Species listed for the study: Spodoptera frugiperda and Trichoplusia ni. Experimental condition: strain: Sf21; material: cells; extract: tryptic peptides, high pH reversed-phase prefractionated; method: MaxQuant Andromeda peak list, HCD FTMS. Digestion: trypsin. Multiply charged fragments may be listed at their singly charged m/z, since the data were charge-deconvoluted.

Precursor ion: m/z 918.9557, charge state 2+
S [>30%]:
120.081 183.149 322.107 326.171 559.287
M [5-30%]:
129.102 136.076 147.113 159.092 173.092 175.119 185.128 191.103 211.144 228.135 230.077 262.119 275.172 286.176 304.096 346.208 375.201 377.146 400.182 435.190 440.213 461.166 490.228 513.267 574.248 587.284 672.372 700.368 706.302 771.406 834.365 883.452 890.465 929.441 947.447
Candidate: SSM(+15.99)IN(+0.98)GVQLPIDGGFLAT 0.85
Mods: oxidation on M3 and deamidation on N5
Precursor mass error: -0.4 ppm
Intensity explained: 59%
Backbone bonds with an ion: 6 of 17
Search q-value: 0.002
Matched peaks: 120.081 is imm. F; 173.092 is y2-H2O; 191.103 is y2; 230.077 is int. DGG; 262.119 is int. GGF; 286.176 is y3-H2O; 304.096 is b3-H2O; 322.107 is b3; 326.171 is int. PID; 375.201 is int. GGFL; 377.146 is int. DGGF; 400.182 is int. N(+0.98)GVQ; 435.190 is b4; 440.213 is int. PIDGG; 587.284 is int. PIDGGF; 706.302 is b7; 834.365 is b8; 883.452 is b9-CH4SO; 890.465 is y9; 929.441 is b9-H2O; 947.447 is b9